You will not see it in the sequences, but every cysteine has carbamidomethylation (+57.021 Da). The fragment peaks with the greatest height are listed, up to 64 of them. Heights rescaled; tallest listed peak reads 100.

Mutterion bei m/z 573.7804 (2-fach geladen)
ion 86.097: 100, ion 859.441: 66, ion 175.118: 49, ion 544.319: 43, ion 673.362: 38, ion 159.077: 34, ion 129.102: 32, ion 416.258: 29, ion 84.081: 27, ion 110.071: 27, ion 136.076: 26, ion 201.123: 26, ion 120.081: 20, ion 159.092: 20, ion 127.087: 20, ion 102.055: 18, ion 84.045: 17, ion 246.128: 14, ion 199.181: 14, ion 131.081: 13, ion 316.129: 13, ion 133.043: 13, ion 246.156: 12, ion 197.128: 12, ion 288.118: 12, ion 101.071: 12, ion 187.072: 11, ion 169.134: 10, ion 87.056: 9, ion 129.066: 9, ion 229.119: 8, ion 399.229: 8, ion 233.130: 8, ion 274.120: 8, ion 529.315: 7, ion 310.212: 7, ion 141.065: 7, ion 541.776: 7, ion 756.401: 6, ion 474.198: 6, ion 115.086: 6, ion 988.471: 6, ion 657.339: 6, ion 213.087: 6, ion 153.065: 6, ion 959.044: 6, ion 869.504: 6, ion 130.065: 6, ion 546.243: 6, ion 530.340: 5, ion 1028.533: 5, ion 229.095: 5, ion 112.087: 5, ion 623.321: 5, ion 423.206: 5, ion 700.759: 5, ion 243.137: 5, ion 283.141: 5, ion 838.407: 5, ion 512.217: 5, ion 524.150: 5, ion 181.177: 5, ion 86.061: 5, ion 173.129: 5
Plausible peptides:
1. TGEWEQGIAR (99%)
PTMs: none; Molecular formula: C49H75N15O17; Calculated mass: 1145.5465 Da; Matched intensity: 53%; Bond coverage: 7 of 9; Organism: Pseudomonas aeruginosa; Neutral mass: 1145.546 Da
Ions assigned:
ion 86.097: 100 (L/I immonium), ion 859.441: 66 (y7), ion 175.118: 49 (y1), ion 544.319: 43 (y5), ion 673.362: 38 (y6), ion 159.077: 34 (b2), ion 129.102: 32 (?), ion 416.258: 29 (y4), ion 84.081: 27 (?), ion 110.071: 27 (?), ion 136.076: 26 (?), ion 201.123: 26 (?), ion 120.081: 20 (?), ion 159.092: 20 (W immonium), ion 127.087: 20 (?), ion 102.055: 18 (E immonium), ion 84.045: 17 (E-H2O immonium), ion 246.128: 14 (?), ion 199.181: 14 (?), ion 131.081: 13 (a2), ion 316.129: 13 (EW internal), ion 133.043: 13 (?), ion 246.156: 12 (y2), ion 197.128: 12 (?), ion 288.118: 12 (b3), ion 101.071: 12 (Q immonium), ion 187.072: 11 (GE internal), ion 169.134: 10 (?), ion 87.056: 9 (?), ion 129.066: 9 (?), ion 229.119: 8 (?), ion 399.229: 8 (?), ion 233.130: 8 (?), ion 274.120: 8 (?), ion 529.315: 7 (?), ion 310.212: 7 (?), ion 141.065: 7 (b2-H2O), ion 541.776: 7 (?), ion 756.401: 6 (?), ion 474.198: 6 (b4), ion 115.086: 6 (?), ion 988.471: 6 (?), ion 657.339: 6 (?), ion 213.087: 6 (?), ion 153.065: 6 (?), ion 959.044: 6 (?), ion 869.504: 6 (?), ion 130.065: 6 (?), ion 546.243: 6 (?), ion 530.340: 5 (?), ion 1028.533: 5 (?), ion 229.095: 5 (?), ion 112.087: 5 (R-NH3 immonium), ion 623.321: 5 (?), ion 423.206: 5 (?), ion 700.759: 5 (?), ion 243.137: 5 (?), ion 283.141: 5 (?), ion 838.407: 5 (?), ion 512.217: 5 (?), ion 524.150: 5 (?), ion 181.177: 5 (?), ion 86.061: 5 (?), ion 173.129: 5 (?)

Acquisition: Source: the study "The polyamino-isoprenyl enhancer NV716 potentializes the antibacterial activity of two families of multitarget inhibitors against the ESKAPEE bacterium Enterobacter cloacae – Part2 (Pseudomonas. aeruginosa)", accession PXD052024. The sample analysed here came from Pseudomonas aeruginosa BWHPSA046. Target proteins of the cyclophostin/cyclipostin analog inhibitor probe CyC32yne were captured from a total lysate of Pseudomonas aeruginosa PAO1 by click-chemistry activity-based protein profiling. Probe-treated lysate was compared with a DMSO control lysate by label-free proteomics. Proteins were subjected to digestion with trypsin. The instrument in this experiment was Q Exactive Plus. Peaks come from MaxQuant's processed lists, in which most multiply charged fragments are given as 1+.